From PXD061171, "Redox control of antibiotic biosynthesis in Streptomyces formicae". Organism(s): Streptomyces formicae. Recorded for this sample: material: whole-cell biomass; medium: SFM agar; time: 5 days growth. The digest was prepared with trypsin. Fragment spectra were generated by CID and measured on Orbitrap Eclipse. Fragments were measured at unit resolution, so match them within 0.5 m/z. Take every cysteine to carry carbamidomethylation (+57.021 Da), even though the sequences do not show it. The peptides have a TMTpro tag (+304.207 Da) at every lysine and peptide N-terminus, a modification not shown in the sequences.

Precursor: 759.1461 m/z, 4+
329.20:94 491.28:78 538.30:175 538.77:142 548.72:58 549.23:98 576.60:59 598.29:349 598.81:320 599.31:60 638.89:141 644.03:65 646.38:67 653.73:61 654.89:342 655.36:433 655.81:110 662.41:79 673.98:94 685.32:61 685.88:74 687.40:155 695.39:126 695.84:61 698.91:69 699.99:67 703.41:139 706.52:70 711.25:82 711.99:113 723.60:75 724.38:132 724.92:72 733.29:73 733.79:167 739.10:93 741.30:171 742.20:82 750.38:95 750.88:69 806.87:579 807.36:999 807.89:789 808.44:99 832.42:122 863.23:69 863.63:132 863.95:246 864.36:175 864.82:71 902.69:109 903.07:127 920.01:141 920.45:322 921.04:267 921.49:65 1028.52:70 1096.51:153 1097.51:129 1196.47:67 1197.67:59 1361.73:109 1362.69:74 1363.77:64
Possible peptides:
1. LEDFGDDVLLPGLVDTHVHVNDPGR (confidence 90%)
Mods: only the fixed ones
Bond coverage: 9 of 24
Protein match: allantoinase (KY5_6613, A0A291QIU8)
Protein positions: 51-75
Protein's organism: Streptomyces formicae
Neutral mass: 3032.555 Da
Interpreted peaks: 329.20: y3, 807.36: y15++, 538.30: y15+++, 863.95: y16++, 920.45: y17++, 685.32: y19+++, 723.60: y20+++, 662.41: b3, 1096.51: b7, 598.29: b8++, 654.89: b9++, 864.36: b21+++, 902.69: b22+++, 1097.51: b7 isotope